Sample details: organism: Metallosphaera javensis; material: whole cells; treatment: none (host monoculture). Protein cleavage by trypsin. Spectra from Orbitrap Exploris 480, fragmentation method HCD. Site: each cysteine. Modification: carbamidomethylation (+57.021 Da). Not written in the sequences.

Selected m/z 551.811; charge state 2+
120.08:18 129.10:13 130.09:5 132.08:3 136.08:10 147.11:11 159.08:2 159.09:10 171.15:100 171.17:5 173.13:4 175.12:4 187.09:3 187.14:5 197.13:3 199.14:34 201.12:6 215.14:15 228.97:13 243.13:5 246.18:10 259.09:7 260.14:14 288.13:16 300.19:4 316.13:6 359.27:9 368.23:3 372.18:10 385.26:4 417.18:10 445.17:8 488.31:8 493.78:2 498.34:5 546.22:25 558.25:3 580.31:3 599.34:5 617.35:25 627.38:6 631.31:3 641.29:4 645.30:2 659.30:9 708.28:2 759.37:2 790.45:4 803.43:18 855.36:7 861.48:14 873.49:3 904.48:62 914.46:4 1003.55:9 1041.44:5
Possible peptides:
- VVTWEEIVK	99%
Mods: none
Elemental formula: C52H83N11O15
Bonds covered: 8 of 8
Measured neutral mass: 1101.607 Da
Fragment matches:
171.15 a2
904.48 y7
199.14 b2
546.22 TWEE internal
617.35 y5
803.43 y6
288.13 TW internal
215.14 EI-CO internal
260.14 TW-CO internal
129.10 y1-H2O
147.11 y1
417.18 TWE internal
246.18 y2
159.09 imm(W)
372.18 EEI internal
1003.55 y8
359.27 y3
488.31 y4
445.17 WEE internal
259.09 EE internal
201.12 VT internal
316.13 WE internal
130.09 y1-NH3
243.13 EI internal
599.34 y5-H2O
300.19 b3
173.13 VT-CO internal